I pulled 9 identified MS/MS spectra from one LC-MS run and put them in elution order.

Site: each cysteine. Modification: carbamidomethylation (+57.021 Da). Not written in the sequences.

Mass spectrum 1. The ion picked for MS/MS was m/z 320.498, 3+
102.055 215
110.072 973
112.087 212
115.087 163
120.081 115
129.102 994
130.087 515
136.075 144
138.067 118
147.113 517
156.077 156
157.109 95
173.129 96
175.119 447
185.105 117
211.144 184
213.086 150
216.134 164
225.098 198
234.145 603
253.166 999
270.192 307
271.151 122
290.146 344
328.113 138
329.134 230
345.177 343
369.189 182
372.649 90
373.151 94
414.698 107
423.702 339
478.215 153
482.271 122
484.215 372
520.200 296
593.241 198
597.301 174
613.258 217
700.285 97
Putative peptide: IRPDDESK
Confidence in the match: 99%
Alternatives: none found
Chemical formula: C39H66N12O16
Matched intensity: 68%
Peaks accounted for:
* 147.113 = y1+
* 234.145 = y2+
* 478.215 = y4+
* 593.241 = y5+
* 423.702 = y7++
* 270.192 = b2+
* 482.271 = b4+
* 597.301 = b5+
* 129.102 = y1-H2O+
* 130.087 = y1-NH3+
* 216.134 = y2-H2O+
* 345.177 = y3-H2O+
* 414.698 = y7-H2O++
* 253.166 = b2-NH3+
* 175.119 = b3-H2O++
* 290.146 = b5-H2O++
* 213.086 = internal PD
* 328.113 = internal PDD
* 369.189 = internal RPD
* 484.215 = internal RPDD
* 102.055 = immonium E
* 112.087 = immonium R-NH3

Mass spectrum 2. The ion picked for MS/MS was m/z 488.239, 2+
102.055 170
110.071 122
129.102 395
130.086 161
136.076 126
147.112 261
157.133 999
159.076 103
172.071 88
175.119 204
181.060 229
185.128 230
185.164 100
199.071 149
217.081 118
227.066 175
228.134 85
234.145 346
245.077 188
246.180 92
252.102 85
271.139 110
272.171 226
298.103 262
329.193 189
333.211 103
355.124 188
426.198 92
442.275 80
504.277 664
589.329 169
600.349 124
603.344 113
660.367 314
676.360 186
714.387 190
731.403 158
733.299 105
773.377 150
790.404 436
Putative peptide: NM[+15.9949]NGTIGPR
Confidence in the match: 90%
Alternatives: none found
Chemical formula: C38H66N14O14S
Matched intensity: 12%
Peaks accounted for:
* 175.119 = y1+
* 272.171 = y2+
* 329.193 = y3+
* 442.275 = y4+
* 600.349 = y6+
* 714.387 = y7+

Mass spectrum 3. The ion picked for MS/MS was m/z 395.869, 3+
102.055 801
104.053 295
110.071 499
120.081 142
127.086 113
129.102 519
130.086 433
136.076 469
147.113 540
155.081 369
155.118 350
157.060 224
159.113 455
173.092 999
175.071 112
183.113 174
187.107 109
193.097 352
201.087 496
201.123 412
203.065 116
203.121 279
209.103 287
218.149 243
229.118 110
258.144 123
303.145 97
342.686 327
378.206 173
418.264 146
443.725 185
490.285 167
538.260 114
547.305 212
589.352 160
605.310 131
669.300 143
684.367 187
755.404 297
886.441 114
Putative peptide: AEVMAHETVAK
Confidence in the match: 99%
Alternatives: none found
Chemical formula: C50H84N14O17S
Matched intensity: 67%
Peaks accounted for:
* 147.113 = y1+
* 218.149 = y2+
* 159.113 = y3++
* 418.264 = y4+
* 547.305 = y5+
* 684.367 = y6+
* 342.686 = y6++
* 755.404 = y7+
* 378.206 = y7++
* 886.441 = y8+
* 443.725 = y8++
* 201.087 = b2+
* 129.102 = y1-H2O+
* 130.086 = y1-NH3+
* 201.123 = y2-NH3+
* 173.092 = a2+
* 209.103 = internal AH
* 229.118 = internal EV
* 102.055 = immonium E
* 104.053 = immonium M
* 110.071 = immonium H

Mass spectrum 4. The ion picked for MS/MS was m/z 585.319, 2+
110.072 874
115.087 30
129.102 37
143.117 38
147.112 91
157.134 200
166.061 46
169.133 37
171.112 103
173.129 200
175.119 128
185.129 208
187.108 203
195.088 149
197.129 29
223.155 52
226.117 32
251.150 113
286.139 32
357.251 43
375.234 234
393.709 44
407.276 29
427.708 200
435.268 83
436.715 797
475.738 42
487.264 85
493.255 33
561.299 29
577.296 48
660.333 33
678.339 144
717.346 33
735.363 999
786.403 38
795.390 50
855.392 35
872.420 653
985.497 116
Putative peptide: ALIHGTSDISR
Confidence in the match: 99%
Alternatives: none found
Chemical formula: C49H84N16O17
Matched intensity: 82%
Peaks accounted for:
* 175.119 = y1+
* 375.234 = y3+
* 577.296 = y5+
* 678.339 = y6+
* 735.363 = y7+
* 872.420 = y8+
* 436.715 = y8++
* 985.497 = y9+
* 493.255 = y9++
* 185.129 = b2+
* 435.268 = b4+
* 795.390 = b8+
* 660.333 = y6-H2O+
* 717.346 = y7-H2O+
* 855.392 = y8-NH3+
* 427.708 = y8-H2O++
* 157.134 = a2+
* 407.276 = a4+
* 195.088 = internal HG
* 223.155 = internal IH-CO
* 251.150 = internal IH
* 110.072 = immonium H

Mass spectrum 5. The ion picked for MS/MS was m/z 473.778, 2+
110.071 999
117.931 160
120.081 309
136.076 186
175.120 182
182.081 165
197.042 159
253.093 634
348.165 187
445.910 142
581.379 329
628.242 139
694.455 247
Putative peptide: HDIPIVPR
Confidence in the match: 90%
Alternatives: none found
Chemical formula: C43H71N13O11
Matched intensity: 67%
Peaks accounted for:
* 175.120 = y1+
* 581.379 = y5+
* 694.455 = y6+
* 253.093 = b2+
* 348.165 = b3-H2O+
* 110.071 = immonium H

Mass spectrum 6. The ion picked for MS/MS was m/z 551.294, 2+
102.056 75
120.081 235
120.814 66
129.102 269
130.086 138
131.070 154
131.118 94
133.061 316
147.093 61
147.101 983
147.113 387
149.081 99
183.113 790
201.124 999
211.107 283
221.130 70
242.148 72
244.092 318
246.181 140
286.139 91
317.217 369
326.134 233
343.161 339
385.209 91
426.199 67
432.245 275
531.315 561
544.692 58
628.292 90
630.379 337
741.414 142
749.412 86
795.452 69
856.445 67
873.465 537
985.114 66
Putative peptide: EVDQVVDAVK
Confidence in the match: 99%
Alternatives: none found
Chemical formula: C47H80N12O18
Matched intensity: 63%
Peaks accounted for:
* 147.113 = y1+
* 246.181 = y2+
* 317.217 = y3+
* 432.245 = y4+
* 531.315 = y5+
* 630.379 = y6+
* 873.465 = y8+
* 129.102 = y1-H2O+
* 130.086 = y1-NH3+
* 741.414 = y7-NH3+
* 856.445 = y8-NH3+
* 211.107 = b2-H2O+
* 326.134 = b3-H2O+
* 102.056 = a1+
* 201.124 = a2+
* 244.092 = internal DQ
* 286.139 = internal VDA
* 343.161 = internal VDQ
* 385.209 = internal VVDA

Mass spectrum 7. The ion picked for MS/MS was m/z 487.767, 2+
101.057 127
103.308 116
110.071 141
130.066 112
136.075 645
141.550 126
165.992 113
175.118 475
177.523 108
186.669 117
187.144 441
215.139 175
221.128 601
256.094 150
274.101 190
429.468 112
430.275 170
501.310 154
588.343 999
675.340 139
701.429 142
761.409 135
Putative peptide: GDTLSAIAAR
Confidence in the match: 99%
Alternatives: none found
Chemical formula: C40H71N13O15
Matched intensity: 53%
Peaks accounted for:
* 175.118 = y1+
* 430.275 = y4+
* 501.310 = y5+
* 588.343 = y6+
* 701.429 = y7+
* 274.101 = b3+
* 256.094 = b3-H2O+
* 187.144 = internal TL-CO
* 215.139 = internal TL

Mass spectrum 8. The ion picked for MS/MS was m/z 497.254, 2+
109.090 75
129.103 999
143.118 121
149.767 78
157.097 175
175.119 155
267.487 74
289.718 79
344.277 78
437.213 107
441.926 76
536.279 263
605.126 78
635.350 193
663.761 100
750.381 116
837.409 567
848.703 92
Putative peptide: GVSDVVFDR
Confidence in the match: 99%
Alternatives: none found
Chemical formula: C43H68N12O15
Matched intensity: 75%
Peaks accounted for:
* 175.119 = y1+
* 437.213 = y3+
* 536.279 = y4+
* 635.350 = y5+
* 750.381 = y6+
* 837.409 = y7+
* 157.097 = b2+
* 129.103 = a2+

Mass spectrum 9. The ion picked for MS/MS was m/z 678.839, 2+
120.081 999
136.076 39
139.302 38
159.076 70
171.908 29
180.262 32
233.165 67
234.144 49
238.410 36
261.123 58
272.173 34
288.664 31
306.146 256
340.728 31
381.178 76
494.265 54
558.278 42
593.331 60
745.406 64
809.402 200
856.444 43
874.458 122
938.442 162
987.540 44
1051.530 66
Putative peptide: TGFLETDVIM[+15.9949]SK
Confidence in the match: 99%
Alternatives: none found
Chemical formula: C59H97N13O21S
Matched intensity: 76%
Peaks accounted for:
* 234.144 = y2+
* 381.178 = y3+
* 494.265 = y4+
* 593.331 = y5+
* 809.402 = y7+
* 938.442 = y8+
* 1051.530 = y9+
* 159.076 = b2+
* 306.146 = b3+
* 745.406 = y7-CH4SO+
* 120.081 = immonium F

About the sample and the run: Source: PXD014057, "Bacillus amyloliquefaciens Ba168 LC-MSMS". The sample was sourced from Bacillus amyloliquefaciens. Shotgun proteomic profiling of the secreted proteins of the biocontrol strain Bacillus amyloliquefaciens Ba168 to identify antimicrobial proteins active against apple blue mold (Penicillium expansum). A single culture supernatant protein sample was analysed; no comparative groups. Recorded for this sample: strain: Ba168 (CGMCC 6462); material: culture supernatant proteins; medium: inorganic nitrogen medium (glucose, ammonium sulfate); time: 72 h; extract: ammonium sulfate precipitate, tryptic digest. For digestion, trypsin was used. Instrument = Q Exactive.